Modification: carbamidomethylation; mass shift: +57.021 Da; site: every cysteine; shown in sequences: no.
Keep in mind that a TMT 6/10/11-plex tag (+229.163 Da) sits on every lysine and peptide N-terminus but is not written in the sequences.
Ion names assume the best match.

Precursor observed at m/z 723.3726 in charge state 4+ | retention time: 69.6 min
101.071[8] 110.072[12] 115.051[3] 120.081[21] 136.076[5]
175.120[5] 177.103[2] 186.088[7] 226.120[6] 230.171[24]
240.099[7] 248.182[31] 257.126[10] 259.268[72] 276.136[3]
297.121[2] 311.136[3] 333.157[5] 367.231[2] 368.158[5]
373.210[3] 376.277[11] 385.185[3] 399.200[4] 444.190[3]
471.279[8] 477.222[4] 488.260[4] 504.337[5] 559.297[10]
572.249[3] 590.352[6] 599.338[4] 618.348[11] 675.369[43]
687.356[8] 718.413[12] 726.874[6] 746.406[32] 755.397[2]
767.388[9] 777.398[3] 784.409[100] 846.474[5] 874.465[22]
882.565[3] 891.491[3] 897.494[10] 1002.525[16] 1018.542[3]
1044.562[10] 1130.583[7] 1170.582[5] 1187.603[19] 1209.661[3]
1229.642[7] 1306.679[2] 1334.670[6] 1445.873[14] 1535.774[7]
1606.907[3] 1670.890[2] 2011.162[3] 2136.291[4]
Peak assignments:
- 101.071: Q immonium
- 120.081: F immonium
- 175.120: y1
- 186.088: internal QG
- 226.120: internal PQ
- 230.171: whole tag
- 257.126: internal QQ
- 276.136: internal FQ
- 333.157: internal QGF
- 385.185: internal QQQ
- 471.279: b3
- 488.260: y5
- 559.297: y6
- 590.352: a4
- 618.348: b4
- 675.369: b5
- 687.356: y7
- 718.413: a6
- 746.406: b6
- 767.388: y8-NH3
- 784.409: y8
- 846.474: a7
- 874.465: b7
- 897.494: y9
- 1002.525: b8
- 1044.562: y10
- 1130.583: b9
- 1170.582: b10-NH3
- 1187.603: b10
- 1229.642: y12
- 1306.679: a11
- 1334.670: b11
Best match: GPSFGAQQQGFQQAGQFLPQANAGAR (99%)
Mods: only the fixed ones | Precursor error: +4.8 ppm | Share of listed intensity explained: 65% | Protein: Uncharacterized protein YqfQ (yqfQ, P54474) | Measured neutral mass: 2889.461 Da

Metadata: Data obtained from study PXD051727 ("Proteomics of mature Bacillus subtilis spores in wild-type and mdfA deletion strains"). The sample was sourced from Bacillus subtilis PY79. The sample: strain: PY79; material: mature spores; extract: high pH reversed-phase peptide fraction; fraction: 7. Digestion of the proteins employed trypsin. Instrument | Orbitrap Fusion.